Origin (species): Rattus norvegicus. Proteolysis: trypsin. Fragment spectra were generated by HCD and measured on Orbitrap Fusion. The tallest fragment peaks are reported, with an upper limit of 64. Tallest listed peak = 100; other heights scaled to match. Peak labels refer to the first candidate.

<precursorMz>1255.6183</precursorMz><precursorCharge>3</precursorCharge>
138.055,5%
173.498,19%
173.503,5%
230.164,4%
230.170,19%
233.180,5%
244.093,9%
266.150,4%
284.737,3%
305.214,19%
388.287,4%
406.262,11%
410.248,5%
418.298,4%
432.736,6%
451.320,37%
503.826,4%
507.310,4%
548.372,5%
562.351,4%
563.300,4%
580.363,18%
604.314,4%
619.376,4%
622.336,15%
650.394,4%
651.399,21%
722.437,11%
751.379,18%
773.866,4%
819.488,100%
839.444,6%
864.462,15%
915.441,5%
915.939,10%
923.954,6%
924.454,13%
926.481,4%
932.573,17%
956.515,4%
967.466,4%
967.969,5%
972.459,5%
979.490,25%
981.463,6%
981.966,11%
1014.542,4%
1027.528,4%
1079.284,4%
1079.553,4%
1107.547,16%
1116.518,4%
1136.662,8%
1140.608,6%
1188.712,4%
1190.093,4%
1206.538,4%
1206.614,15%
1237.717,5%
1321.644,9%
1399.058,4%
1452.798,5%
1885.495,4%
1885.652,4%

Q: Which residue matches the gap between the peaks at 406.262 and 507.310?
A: The gap equals 101.048 and corresponds to threonine (T), which has a residue mass of 101.048.

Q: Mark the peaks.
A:
244.09 → int. DQ
305.21 → intact tag
406.26 → b1
410.25 → y5^2
451.32 → y1
507.31 → b2
562.35 → y2-H2O
580.36 → y2
622.34 → b3
651.40 → y3
722.44 → y4
751.38 → b4
819.49 → y5
864.46 → b5
932.57 → y6
979.49 → b6
1079.55 → a7
1107.55 → b7
1136.66 → y8
1206.61 → b8
1237.72 → y9
1321.64 → b9
1452.80 → y11

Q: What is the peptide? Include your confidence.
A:
- (tmtpro)-TTDELDQVDQNEM(ox)VSASESQTGFLPAAEK(tmtpro): secure, 99%

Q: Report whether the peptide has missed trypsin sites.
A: There are none.

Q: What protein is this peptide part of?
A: High affinity cationic amino acid transporter 1 (Slc7a1, P30823), residues 441 to 469.